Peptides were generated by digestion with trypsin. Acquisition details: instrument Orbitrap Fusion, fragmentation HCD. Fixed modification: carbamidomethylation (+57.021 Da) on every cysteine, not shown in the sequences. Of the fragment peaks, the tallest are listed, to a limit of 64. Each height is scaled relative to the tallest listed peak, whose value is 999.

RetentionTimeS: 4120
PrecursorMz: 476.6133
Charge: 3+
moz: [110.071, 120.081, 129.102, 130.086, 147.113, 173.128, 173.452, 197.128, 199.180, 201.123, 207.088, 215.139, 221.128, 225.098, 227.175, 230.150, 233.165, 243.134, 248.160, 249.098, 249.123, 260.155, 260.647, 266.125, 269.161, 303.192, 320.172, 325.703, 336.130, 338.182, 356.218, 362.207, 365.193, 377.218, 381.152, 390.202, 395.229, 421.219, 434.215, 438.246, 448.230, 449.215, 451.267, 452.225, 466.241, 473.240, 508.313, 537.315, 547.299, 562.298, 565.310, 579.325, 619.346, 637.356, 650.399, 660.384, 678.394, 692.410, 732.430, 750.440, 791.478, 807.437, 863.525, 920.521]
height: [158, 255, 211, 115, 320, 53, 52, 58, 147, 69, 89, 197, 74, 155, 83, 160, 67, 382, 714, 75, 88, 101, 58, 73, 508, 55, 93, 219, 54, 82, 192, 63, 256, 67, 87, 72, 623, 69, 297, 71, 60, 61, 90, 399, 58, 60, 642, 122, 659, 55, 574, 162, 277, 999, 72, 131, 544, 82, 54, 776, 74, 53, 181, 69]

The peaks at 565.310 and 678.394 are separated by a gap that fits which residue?
The spacing comes out at 113.084. That corresponds to leucine or isoleucine (L/I), residue mass 113.084.

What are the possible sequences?
VQHSILLELFTK 0.99

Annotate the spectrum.
637.356 (y5) | 750.440 (y6) | 248.160 (y2) | 547.299 (b5-H2O) | 508.313 (y4) | 395.229 (y3) | 565.310 (b5) | 678.394 (b6) | 452.225 (b4) | 243.134 (int(LE)) | 147.113 (y1) | 434.215 (b4-H2O) | 619.346 (y5-H2O) | 365.193 (b3) | 120.081 (imm. F) | 129.102 (y1-H2O) | 215.139 (int(LE-CO)) | 356.218 (int(LLE)) | 863.525 (y7) | 230.150 (y2-H2O) | 110.071 (imm. H) | 225.098 (int(HS)) | 199.180 (int(IL-CO)) | 660.384 (b6-H2O) | 537.315 (a5) | 130.086 (y1-NH3) | 320.172 (int(HSI-H2O)) | 451.267 (int(HSIL)) | 207.088 (int(HS-H2O)) | 249.123 (int(FT)) | 227.175 (int(IL)) | 338.182 (int(HSI)) | 791.478 (b7) | 221.128 (int(FT-CO)) | 266.125 (int(QH)) | 390.202 (int(ELF)) | 650.399 (a6) | 201.123 (int(SI)) | 920.521 (b8) | 377.218 (y3-H2O) | 362.207 (int(LFT)) | 466.241 (int(QHSI)) | 732.430 (y6-H2O) | 173.128 (int(SI-CO))